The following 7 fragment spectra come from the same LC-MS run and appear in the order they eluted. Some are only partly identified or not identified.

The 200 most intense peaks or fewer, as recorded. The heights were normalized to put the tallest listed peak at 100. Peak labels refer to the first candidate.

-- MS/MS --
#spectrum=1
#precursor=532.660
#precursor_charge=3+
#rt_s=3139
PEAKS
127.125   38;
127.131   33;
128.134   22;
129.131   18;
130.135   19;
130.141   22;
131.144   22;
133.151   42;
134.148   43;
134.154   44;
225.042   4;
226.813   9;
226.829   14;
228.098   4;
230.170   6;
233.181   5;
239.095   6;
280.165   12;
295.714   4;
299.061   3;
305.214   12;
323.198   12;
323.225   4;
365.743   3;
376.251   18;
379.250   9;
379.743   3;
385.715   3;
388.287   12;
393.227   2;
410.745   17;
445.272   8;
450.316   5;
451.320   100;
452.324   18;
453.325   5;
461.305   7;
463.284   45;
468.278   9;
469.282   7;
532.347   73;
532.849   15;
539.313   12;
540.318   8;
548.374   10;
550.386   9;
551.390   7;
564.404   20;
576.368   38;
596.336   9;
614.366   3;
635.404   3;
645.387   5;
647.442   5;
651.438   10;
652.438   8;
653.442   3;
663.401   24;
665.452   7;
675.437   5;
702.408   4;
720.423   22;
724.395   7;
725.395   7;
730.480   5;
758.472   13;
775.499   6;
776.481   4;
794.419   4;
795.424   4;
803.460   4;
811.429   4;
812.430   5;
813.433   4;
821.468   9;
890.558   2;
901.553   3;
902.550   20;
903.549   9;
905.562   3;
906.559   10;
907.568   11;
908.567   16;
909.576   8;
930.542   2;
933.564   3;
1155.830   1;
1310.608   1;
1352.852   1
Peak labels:
451.320: y1 +K[+304.2071]
564.404: y2 +I
647.442: y3 +T[-18.0106]
775.499: y4 +Q
933.564: y6 +GT
376.251: b1 +[+304.2071]-A
463.284: b2 +S
576.368: b3 +L
663.401: b4 +S
720.423: b5 +G
821.468: b6 +T
758.472: y4-17
379.250: y4-18^2
379.743: y4-17^2
445.272: b2-18
645.387: b4-18
702.408: b5-18
803.460: b6-18
548.374: a3
635.404: a4
305.214: intact tag
127.125: reporter ion
127.131: reporter ion
128.134: reporter ion
129.131: reporter ion
130.135: reporter ion
130.141: reporter ion
131.144: reporter ion
133.151: reporter ion
134.148: reporter ion
134.154: reporter ion
452.324: y1 M+1
453.325: y1 M+2
Assignment: [+304.2071]-ASLSGTQT[-18.0106]IK[+304.2071]
Estimated confidence: 0.65
Other candidates: [+304.2071]-ASLSGT[-18.0106]QTIK[+304.2071] (0.10); something unlisted (0.25)
Neutral mass: 1594.958 Da

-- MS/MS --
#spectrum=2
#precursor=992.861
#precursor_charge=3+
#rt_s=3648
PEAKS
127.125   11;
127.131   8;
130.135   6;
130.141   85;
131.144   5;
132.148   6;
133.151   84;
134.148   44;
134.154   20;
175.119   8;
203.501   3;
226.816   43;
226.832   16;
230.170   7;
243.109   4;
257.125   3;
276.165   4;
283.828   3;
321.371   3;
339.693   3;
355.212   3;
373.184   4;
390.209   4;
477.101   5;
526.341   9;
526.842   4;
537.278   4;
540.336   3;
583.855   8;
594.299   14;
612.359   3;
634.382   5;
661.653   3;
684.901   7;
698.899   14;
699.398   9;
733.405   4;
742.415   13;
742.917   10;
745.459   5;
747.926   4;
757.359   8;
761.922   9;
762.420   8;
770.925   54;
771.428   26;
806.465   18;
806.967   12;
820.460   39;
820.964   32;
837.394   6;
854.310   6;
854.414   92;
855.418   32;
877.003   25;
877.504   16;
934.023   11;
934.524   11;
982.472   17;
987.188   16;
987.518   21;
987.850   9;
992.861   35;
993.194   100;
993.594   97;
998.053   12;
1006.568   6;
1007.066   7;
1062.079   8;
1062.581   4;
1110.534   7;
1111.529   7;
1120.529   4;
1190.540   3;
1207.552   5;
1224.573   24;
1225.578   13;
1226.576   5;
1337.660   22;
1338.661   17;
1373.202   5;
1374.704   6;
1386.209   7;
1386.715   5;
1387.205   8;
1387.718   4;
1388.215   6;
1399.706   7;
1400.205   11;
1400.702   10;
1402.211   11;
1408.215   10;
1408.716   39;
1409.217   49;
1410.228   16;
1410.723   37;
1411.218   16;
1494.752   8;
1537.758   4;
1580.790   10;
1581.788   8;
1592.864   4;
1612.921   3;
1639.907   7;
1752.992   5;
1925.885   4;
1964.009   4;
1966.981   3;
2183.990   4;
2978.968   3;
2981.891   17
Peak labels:
175.119: y1 +R
276.165: y2 +T
390.209: y3 +N
537.278: y4 +F
594.299: y5 +G
757.359: y6 +Y
854.414: y7 +P
982.472: y8 +Q
1110.534: y9 +Q
1224.573: y10 +N
1337.660: y11 +L
1580.790: y14 +SGV
1925.885: y17 +S[+27.9949]TE
526.341: b5^2
583.855: b6^2 +S[+27.9949]
634.382: b7^2 +T
698.899: b8^2 +E
742.415: b9^2 +S
770.925: b10^2 +G
1639.907: b11 +V
820.460: b11^2
1752.992: b12 +L
877.003: b12^2
934.023: b13^2 +N
998.053: b14^2 +Q
1062.079: b15^2 +Q
373.184: y3-17
837.394: y7-17
1207.552: y10-17
733.405: b9-18^2
761.922: b10-18^2
987.188: prec-17^3
992.861: prec^3
243.109: internal NQ
257.125: internal QQ
127.125: reporter ion
127.131: reporter ion
130.135: reporter ion
130.141: reporter ion
131.144: reporter ion
132.148: reporter ion
133.151: reporter ion
134.148: reporter ion
134.154: reporter ion
526.842: b5^2 M+1
699.398: b8^2 M+1
742.917: b9^2 M+1
762.420: b10-18^2 M+1
771.428: b10^2 M+1
820.964: b11^2 M+1
855.418: y7 M+1
877.504: b12^2 M+1
934.524: b13^2 M+1
987.518: prec-17^3 M+1
987.850: prec-17^3 M+2
993.194: prec^3 M+1
1062.581: b15^2 M+1
1111.529: y9 M+1
1225.578: y10 M+1
1226.576: y10 M+2
1338.661: y11 M+1
1581.788: y14 M+1
Assignment: [+304.2071]-GK[+304.2071]GTVS[+27.9949]TESGVLNQQPYGFNTR
Estimated confidence: 0.80
Other candidates: [+304.2071]-GK[+304.2071]GT[+27.9949]VSTESGVLNQQPYGFNTR (0.05); something unlisted (0.15)
Neutral mass: 2975.561 Da

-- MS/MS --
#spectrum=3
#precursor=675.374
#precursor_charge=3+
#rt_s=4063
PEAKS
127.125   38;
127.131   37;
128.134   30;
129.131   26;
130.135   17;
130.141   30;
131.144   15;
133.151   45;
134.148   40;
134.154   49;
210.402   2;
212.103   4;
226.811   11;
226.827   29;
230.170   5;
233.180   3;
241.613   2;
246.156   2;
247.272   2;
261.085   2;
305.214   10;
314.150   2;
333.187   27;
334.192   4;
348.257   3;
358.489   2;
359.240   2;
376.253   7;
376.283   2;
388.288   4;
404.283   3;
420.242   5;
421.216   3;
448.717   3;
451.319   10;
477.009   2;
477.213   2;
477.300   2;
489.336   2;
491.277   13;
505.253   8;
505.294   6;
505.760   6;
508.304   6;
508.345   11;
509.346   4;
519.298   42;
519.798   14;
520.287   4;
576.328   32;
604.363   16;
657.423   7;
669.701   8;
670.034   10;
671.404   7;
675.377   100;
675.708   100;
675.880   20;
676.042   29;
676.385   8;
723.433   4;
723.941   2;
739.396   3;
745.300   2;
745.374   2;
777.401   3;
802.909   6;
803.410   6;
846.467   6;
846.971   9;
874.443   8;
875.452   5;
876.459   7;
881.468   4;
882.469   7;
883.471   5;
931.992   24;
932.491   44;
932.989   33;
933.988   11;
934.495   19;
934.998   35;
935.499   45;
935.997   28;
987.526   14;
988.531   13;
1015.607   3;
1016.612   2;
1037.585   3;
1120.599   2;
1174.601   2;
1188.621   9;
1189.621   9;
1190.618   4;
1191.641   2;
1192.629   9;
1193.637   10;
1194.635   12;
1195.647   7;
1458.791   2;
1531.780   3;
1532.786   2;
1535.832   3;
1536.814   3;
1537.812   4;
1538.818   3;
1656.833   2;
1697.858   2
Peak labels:
246.156: y2 +AR
333.187: y3 +S
874.443: y8
987.526: y9 +I
1037.585: b3 +[+304.2071]-K[+304.2071]YD[+21.9819]
519.298: b3^2
723.433: b7^2
846.467: b9^2 +MD
881.468: b10-17^2
669.701: prec-17^3
675.377: prec^3
305.214: intact tag
127.125: reporter ion
127.131: reporter ion
128.134: reporter ion
129.131: reporter ion
130.135: reporter ion
130.141: reporter ion
131.144: reporter ion
133.151: reporter ion
134.148: reporter ion
134.154: reporter ion
334.192: y3 M+1
519.798: b3^2 M+1
670.034: prec-17^3 M+1
675.708: prec^3 M+1
676.042: prec^3 M+2
723.941: b7^2 M+1
846.971: b9^2 M+1
875.452: y8 M+1
988.531: y9 M+1
Assignment: [+304.2071]-K[+304.2071]YDIPVVMDSAR plus a sodium ion in place of a proton (+21.982 Da), site not determined
Estimated confidence: 0.90
Neutral mass: 2023.100 Da

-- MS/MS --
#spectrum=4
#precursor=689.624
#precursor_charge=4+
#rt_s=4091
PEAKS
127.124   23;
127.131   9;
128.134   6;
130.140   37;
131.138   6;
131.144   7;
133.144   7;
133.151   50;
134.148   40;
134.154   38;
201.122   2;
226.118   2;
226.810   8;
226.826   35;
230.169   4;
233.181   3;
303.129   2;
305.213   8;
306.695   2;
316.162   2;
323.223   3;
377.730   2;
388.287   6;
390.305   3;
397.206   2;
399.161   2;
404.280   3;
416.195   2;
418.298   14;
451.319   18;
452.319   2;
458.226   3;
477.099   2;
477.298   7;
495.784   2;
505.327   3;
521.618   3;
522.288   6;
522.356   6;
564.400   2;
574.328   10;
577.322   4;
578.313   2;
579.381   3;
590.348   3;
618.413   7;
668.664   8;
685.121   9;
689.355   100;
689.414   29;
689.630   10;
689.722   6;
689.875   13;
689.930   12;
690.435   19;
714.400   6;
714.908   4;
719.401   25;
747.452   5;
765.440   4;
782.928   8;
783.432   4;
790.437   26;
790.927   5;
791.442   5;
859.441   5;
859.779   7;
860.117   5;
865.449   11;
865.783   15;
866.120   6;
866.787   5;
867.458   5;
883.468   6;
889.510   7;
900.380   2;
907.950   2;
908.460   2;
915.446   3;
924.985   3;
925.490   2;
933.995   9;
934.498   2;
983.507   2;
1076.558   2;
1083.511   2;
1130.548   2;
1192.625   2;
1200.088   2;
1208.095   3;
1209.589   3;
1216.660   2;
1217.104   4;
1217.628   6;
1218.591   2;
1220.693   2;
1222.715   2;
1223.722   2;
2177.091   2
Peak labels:
451.319: y1 +K[+304.2071]
522.356: y2 +A
765.440: y4 +DQ
714.400: y7^2 +DK[+304.2071]D
790.927: y8^2 +H[+15.9949]
883.468: y10^2 +GQ
933.995: y11^2 +T
1076.558: y14^2 +DAV
418.298: b1 +[+304.2071]-L
719.401: b3 +WD
790.437: b4 +A
889.510: b5 +V
505.327: y2-17
924.985: y11-18^2
390.305: a1
685.121: prec-18^4
689.630: prec^4
305.213: intact tag
127.124: reporter ion
127.131: reporter ion
128.134: reporter ion
130.140: reporter ion
131.138: reporter ion
131.144: reporter ion
133.144: reporter ion
133.151: reporter ion
134.148: reporter ion
134.154: reporter ion
452.319: y1 M+1
689.875: prec^4 M+1
791.442: b4 M+1
925.490: y11-18^2 M+1
934.498: y11^2 M+1
Assignment: [+304.2071]-LWDAVTGQH[+15.9949]DK[+304.2071]DDQAK[+304.2071]
Estimated confidence: 0.70
Other candidates: something unlisted (0.30)
Neutral mass: 2754.467 Da

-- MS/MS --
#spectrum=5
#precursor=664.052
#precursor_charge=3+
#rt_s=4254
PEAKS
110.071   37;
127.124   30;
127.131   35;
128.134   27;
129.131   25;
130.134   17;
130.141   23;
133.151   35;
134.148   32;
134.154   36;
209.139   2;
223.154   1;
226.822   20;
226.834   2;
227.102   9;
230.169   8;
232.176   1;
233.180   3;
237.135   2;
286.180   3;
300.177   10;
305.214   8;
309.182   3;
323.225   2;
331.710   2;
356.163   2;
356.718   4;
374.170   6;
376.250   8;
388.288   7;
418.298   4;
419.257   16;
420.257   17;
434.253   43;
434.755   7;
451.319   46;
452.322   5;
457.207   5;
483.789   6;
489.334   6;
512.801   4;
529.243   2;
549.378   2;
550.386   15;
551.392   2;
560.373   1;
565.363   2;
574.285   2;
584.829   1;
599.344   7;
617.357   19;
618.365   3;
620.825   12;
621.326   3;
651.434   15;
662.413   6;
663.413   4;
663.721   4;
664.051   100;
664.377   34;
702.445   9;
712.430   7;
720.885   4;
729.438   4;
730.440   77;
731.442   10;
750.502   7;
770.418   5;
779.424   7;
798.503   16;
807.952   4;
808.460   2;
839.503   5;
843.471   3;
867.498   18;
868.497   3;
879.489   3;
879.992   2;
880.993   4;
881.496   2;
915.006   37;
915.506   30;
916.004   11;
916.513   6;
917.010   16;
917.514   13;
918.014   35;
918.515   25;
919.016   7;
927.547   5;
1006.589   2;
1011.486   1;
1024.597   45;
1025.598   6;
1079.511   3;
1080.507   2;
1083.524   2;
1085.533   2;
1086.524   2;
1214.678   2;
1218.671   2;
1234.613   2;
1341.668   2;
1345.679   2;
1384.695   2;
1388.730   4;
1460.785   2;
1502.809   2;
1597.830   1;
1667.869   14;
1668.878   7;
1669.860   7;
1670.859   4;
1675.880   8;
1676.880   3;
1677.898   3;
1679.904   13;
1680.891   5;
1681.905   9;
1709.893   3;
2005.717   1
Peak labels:
451.319: y1 +K[+304.2071]
550.386: y2 +V
750.502: y4 +SL
1388.730: y11
807.952: y13^2 +II
376.250: b1 +[+304.2071]-A
489.334: b2 +I
664.051: prec^3
305.214: intact tag
127.124: reporter ion
127.131: reporter ion
128.134: reporter ion
129.131: reporter ion
130.134: reporter ion
130.141: reporter ion
133.151: reporter ion
134.148: reporter ion
134.154: reporter ion
452.322: y1 M+1
551.392: y2 M+1
808.460: y13^2 M+1
Assignment: [+304.2071]-AIISSGGNVDSLVK[+304.2071] with a sodium ion in place of a proton (+21.982 Da) (unlocalised)
Estimated confidence: 0.40
Other candidates: something unlisted (0.60)
Neutral mass: 1989.134 Da

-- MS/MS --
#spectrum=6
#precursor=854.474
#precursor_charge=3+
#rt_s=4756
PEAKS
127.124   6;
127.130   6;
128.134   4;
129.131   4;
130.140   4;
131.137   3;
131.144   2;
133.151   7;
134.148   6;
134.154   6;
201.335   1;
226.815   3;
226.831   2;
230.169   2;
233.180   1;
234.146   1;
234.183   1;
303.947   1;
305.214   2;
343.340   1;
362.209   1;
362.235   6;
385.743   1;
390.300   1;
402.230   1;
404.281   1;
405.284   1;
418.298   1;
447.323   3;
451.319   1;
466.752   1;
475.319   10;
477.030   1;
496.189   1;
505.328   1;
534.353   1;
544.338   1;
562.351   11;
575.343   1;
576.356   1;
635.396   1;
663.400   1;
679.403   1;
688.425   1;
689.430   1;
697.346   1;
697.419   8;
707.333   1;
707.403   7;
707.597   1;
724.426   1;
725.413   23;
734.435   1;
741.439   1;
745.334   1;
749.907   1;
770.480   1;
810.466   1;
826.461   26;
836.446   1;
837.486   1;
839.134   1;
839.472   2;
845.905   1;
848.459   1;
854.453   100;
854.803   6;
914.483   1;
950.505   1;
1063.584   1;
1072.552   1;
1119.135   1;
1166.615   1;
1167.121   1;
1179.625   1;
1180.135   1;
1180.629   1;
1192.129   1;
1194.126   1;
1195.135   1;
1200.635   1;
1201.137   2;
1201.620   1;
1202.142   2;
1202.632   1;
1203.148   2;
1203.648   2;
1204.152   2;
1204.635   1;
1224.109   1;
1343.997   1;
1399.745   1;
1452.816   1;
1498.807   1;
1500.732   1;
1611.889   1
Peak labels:
770.480: y3 +YK[+304.2071]R
385.743: y3^2
1399.745: y9
1498.807: y10 +V
749.907: y10^2
1611.889: y11 +I
914.483: y13^2 +SE
1072.552: y17^2
418.298: b1 +[+304.2071]-I
505.328: b2 +S
576.356: b3 +A
663.400: b4 +S
734.435: b5 +A
950.505: b7 +SE
1063.584: b8 +I
390.300: a1
635.396: a4
848.459: prec-18^3
305.214: intact tag
127.124: reporter ion
127.130: reporter ion
128.134: reporter ion
129.131: reporter ion
130.140: reporter ion
131.137: reporter ion
131.144: reporter ion
133.151: reporter ion
134.148: reporter ion
134.154: reporter ion
Assignment: [+304.2071]-ISASASEIVS[+27.9949]GTLQDYK[+304.2071]R
Estimated confidence: 0.20
Other candidates: [+304.2071]-ISASASEIVSGT[+27.9949]LQDYK[+304.2071]R (0.15); something unlisted (0.65)
Neutral mass: 2560.400 Da

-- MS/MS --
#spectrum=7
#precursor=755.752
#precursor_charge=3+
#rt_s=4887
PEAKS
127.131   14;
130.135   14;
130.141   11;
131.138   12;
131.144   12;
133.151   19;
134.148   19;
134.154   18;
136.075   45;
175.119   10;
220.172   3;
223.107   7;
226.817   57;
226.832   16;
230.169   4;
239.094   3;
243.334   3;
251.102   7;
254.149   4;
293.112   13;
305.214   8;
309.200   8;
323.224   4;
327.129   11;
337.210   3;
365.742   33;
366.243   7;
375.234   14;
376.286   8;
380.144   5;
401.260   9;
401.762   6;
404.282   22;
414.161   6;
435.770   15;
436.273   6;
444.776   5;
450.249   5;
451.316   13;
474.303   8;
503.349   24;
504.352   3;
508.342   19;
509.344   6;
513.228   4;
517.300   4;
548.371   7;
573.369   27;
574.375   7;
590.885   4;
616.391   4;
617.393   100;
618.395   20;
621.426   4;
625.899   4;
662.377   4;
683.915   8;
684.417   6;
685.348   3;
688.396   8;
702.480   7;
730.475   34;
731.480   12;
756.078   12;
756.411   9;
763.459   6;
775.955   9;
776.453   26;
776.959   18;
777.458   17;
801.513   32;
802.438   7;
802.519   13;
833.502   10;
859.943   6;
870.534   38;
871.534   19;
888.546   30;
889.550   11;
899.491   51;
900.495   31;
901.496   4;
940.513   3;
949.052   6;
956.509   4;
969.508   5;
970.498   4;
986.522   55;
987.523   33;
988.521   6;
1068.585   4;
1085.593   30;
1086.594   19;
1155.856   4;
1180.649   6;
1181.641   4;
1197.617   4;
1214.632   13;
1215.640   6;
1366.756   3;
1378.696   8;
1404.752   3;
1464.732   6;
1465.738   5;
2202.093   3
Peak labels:
175.119: y1 +R
375.234: y3 +SI
474.303: y4 +V
573.369: y5 +V
688.396: y6 +D
802.438: y7 +N
899.491: y8 +P
450.249: y8^2
986.522: y9 +S
1085.593: y10 +V
1214.632: y11 +Q[+0.9840]
1464.732: y13 +SY
404.282: b1 +[+304.2071]-V
503.349: b2 +V
617.393: b3 +N
730.475: b4 +I
801.513: b5 +A
888.546: b6 +S
1180.649: b8 +YQ[+0.9840]
1366.756: b10 +VS
1197.617: y11-17
870.534: b6-18
376.286: a1
702.480: a4
223.107: internal SY-28
251.102: internal SY
293.112: internal YQ[+0.9840]
327.129: internal PND
380.144: internal SYQ[+0.9840]
414.161: internal SPND
136.075: immonium Y
305.214: intact tag
127.131: reporter ion
130.135: reporter ion
130.141: reporter ion
131.138: reporter ion
131.144: reporter ion
133.151: reporter ion
134.148: reporter ion
134.154: reporter ion
504.352: b2 M+1
574.375: y5 M+1
618.395: b3 M+1
731.480: b4 M+1
802.519: b5 M+1
871.534: b6-18 M+1
889.550: b6 M+1
900.495: y8 M+1
901.496: y8 M+2
987.523: y9 M+1
988.521: y9 M+2
1086.594: y10 M+1
1215.640: y11 M+1
1465.738: y13 M+1
Assignment: [+304.2071]-VVNIASYQ[+0.9840]VSPNDVVSIR
Estimated confidence: 0.99
Neutral mass: 2264.234 Da

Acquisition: Proteolysis was carried out with trypsin. Instrument: Orbitrap Fusion Lumos.